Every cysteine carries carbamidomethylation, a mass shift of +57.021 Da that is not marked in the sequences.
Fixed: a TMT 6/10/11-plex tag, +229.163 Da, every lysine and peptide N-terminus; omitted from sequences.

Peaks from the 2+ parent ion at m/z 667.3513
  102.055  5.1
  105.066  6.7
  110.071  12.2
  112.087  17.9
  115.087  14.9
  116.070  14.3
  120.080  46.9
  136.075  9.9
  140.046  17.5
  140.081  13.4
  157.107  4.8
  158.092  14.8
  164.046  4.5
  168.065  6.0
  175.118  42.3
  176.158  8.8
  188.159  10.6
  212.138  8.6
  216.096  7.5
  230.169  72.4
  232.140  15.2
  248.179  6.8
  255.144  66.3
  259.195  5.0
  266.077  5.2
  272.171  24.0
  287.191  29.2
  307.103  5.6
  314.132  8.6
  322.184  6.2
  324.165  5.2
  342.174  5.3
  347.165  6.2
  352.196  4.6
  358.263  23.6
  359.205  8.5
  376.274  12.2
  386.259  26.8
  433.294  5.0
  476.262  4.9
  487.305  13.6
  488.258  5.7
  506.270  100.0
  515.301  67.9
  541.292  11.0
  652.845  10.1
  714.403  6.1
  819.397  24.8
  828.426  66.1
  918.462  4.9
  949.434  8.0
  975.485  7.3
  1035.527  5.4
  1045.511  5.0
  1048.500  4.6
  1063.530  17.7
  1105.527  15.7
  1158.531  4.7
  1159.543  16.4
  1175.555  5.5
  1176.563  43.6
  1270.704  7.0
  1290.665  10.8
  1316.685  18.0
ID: GVEPTDFSPR
How sure: 99%
Lower-ranked matches: none
Mods: only the fixed ones | Cleavages seen: 7 of 9 | From protein: UPF0587 protein v1g245604 (v1g245604, A7SJ66) | Protein's organism: Nematostella vectensis
Assigned peaks: [(175.118, "y1"), (272.171, "y2"), (359.205, "y3"), (506.270, "y4"), (819.397, "y7"), (287.191, "b1"), (386.259, "b2"), (515.301, "b3"), (828.426, "b6"), (157.107, "y1-18"), (158.092, "y1-17"), (255.144, "y2-17"), (342.174, "y3-17"), (488.258, "y4-18"), (259.195, "a1"), (358.263, "a2"), (487.305, "a3"), (314.132, "int. PTD"), (102.055, "imm. E"), (112.087, "imm. R-17"), (120.080, "imm. F"), (230.169, "tag ion")]

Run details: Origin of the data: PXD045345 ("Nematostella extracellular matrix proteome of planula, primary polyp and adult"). The sample was sourced from Nematostella vectensis. Experimental condition: material: decellularized mesoglea (extracellular matrix). Digest: trypsin. Analysis was carried out on Q Exactive.